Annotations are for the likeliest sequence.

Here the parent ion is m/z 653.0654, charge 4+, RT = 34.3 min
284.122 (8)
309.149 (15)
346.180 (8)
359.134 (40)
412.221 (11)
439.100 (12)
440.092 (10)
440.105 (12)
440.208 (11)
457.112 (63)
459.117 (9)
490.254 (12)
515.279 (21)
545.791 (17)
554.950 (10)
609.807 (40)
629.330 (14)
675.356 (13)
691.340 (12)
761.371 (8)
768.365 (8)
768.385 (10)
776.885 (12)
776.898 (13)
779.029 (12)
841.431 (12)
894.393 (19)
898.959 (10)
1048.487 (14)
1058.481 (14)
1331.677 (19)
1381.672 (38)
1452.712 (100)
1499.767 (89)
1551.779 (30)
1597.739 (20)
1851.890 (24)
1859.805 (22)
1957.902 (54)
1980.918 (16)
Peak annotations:
609.807 → y10++
1381.672 → y11 +Y
691.340 → y11++
1452.712 → y12 +A
1551.779 → y13 +V
1851.890 → y16 +GDQ
1980.918 → y17 +E
515.279 → b6
629.330 → b7 +N
1058.481 → b11
Top candidate: SGLSGLNEGDQVAYELEEDRRSGK
Probability correct: 0.90
Elemental formula: C107H173N33O43; Calculated monoisotopic mass: 2608.2365 Da; Mass error: -1.5 ppm; Explained intensity: 35%; Bonds covered: 7 of 23; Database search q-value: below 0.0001; Taxon: Caulobacter vibrioides; Measured neutral mass: 2608.232 Da; Order not shown by the fragments: S1-L6, G9-Q11, E15-K24

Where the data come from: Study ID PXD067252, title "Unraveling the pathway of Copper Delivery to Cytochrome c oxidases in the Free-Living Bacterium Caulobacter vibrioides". This one is from Caulobacter vibrioides NA1000. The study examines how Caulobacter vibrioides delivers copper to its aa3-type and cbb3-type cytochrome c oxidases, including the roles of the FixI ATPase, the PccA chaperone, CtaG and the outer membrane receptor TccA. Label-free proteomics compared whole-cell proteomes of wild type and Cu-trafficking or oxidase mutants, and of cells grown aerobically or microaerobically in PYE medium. Sample conditions: strain: NA1000; material: whole cells. enzyme=trypsin. Note that the instrument was timsTOF Pro.